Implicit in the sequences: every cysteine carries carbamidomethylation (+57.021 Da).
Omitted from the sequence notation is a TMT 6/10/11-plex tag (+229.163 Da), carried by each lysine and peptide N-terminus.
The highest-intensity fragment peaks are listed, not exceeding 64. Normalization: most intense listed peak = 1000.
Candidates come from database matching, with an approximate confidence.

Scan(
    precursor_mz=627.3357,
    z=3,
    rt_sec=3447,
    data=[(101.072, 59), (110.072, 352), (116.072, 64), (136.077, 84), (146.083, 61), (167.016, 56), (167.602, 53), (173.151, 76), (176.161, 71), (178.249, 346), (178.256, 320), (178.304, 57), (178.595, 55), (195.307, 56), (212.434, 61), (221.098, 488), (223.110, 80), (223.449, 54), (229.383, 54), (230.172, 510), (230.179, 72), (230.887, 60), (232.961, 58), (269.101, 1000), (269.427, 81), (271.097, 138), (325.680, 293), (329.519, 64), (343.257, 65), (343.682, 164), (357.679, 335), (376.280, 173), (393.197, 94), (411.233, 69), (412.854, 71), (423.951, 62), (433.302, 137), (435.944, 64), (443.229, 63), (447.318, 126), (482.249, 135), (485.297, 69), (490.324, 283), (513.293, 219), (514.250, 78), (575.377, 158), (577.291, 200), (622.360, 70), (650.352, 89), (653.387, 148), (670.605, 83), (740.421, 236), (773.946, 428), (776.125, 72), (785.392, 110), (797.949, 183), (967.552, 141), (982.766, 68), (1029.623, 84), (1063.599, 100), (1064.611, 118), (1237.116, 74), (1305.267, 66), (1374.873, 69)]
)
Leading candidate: M(ox)AEHAQGGLSYGGK, probability 99%
Molecular formula: C75[13C]8H132N20[15N]2O25S; Calculated monoisotopic mass: 1878.9664 Da; Matched intensity: 34%; Bonds covered: 10 of 13; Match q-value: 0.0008; From protein: DegV family protein (Dhaf_0606, B8FV26); Position in protein: 223-236; Organism: Desulfitobacterium hafniense; Residues the ladder does not order: M1-E3
Peak assignments: imm. Q (101.072) | imm. H (110.072) | imm. Y (136.077) | tag ion (230.172) | b4²⁺ (357.679) | y1 (376.280) | b5²⁺ (393.197) | y2 (433.302) | y3 (490.324) | b3-CH4SO (513.293) | b8²⁺ (514.250) | b3 (577.291) | b4-CH4SO (650.352) | y4 (653.387) | y5 (740.421) | b5 (785.392) | y8 (967.552)

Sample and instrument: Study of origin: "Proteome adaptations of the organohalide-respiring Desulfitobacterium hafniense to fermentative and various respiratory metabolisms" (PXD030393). This one is from Desulfitobacterium hafniense DCB-2. Desulfitobacterium hafniense strain DCB-2 was grown in six conditions (pyruvate fermentation and five respiratory combinations of electron donors: pyruvate, lactate, H2; and acceptors: fumarate, the organohalide 3-chloro-4-hydroxyphenylacetate) to identify proteins linked to each energy metabolism. Triplicate cultures (18 samples) were split over two TMT10plex sets with a pooled bridge channel, each set fractionated into 12 OFF-Gel fractions. Sample details: strain: DCB-2; material: cells; extract: OFF-Gel peptide fraction; fraction: 09. Digestion enzyme: trypsin. Spectra were recorded on Orbitrap Fusion Lumos using HCD fragmentation.